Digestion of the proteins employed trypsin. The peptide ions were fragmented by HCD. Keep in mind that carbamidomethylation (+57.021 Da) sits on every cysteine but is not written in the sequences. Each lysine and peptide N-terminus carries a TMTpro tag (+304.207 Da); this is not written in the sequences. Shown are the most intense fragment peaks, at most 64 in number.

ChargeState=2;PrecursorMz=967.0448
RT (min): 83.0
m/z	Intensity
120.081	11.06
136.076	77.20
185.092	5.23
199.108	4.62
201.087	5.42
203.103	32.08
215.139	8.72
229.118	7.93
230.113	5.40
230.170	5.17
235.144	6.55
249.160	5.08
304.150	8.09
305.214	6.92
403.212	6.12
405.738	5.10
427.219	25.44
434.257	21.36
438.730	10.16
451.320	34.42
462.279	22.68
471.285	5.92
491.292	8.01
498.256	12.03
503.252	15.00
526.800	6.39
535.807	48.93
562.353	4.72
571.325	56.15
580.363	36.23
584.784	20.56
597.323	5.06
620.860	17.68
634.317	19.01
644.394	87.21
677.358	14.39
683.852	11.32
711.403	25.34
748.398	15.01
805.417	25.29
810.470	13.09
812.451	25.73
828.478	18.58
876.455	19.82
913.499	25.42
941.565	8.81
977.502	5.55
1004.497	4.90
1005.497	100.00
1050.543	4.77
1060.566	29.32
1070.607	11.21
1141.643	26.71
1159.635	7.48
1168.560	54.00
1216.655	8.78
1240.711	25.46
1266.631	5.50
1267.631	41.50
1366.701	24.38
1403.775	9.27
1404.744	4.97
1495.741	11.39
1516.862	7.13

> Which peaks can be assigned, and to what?
203.10: y2, 304.15: y3, 434.26: b1, 644.39: b3, 828.48: b5, 941.57: b6, 1070.61: b7, 1141.64: b8, 1240.71: b9, 1403.78: b10, 1516.86: b11, 185.09: y2-H2O, 810.47: b5-H2O, 427.22: internal PSLE, 498.26: internal PSLEA, 597.32: internal PSLEAV, 136.08: Imm-Y, 305.21: tag ion

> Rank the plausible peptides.
#1 EPLPSLEAVYLITPS: 99%

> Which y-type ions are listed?
y2 and y3.

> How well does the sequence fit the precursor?
We calculate m/z 967.0463, so the error is -1.5 ppm.

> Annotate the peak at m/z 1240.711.
m/z 1240.711 = b9; the first 9 residues (EPLPSLEAV), charge 1+.